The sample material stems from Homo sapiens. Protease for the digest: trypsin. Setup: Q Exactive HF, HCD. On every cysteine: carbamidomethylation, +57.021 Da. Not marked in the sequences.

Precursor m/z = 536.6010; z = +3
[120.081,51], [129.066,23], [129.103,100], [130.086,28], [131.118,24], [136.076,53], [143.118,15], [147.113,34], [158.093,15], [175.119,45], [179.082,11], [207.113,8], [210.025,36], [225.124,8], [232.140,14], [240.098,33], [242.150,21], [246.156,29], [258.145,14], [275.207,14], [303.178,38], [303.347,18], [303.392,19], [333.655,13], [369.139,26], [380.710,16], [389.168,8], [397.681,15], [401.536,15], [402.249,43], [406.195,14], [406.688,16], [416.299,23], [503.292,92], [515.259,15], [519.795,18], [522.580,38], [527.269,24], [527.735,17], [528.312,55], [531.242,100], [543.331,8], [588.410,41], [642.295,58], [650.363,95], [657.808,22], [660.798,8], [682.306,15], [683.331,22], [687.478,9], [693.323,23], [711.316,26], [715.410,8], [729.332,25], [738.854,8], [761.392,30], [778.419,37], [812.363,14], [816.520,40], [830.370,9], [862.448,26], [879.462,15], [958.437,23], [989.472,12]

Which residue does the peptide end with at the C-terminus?
Residue: arginine (R).

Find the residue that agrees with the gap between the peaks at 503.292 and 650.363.
The gap comes to 147.071. The residue that fits is phenylalanine (F), residue mass 147.068.

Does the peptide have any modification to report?
No modifications to list.

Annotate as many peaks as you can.
imm F 120.081 | int. GA 129.066 | y1-NH3 158.093 | y1 175.119 | b5++ 207.113 | y2 232.140 | y3 303.178 | y7-H2O++ 380.710 | y4 402.249 | b9-H2O++ 406.688 | y5 503.292 | b6 527.269 | b7 642.295 | y6 650.363 | b8-H2O 711.316 | b8 729.332 | y7-NH3 761.392 | y7 778.419 | b9-H2O 812.363 | b9 830.370 | y8-NH3 862.448 | y8 879.462 | b10 958.437

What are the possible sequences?
GRGAANDSTQFTVAGR
Posterior probability: 0.99
Alternative assignments: none

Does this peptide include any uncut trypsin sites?
Count: 1. Location: after R2.

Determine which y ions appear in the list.
y1, y2, y3, y4, y5, y6, y7 and y8.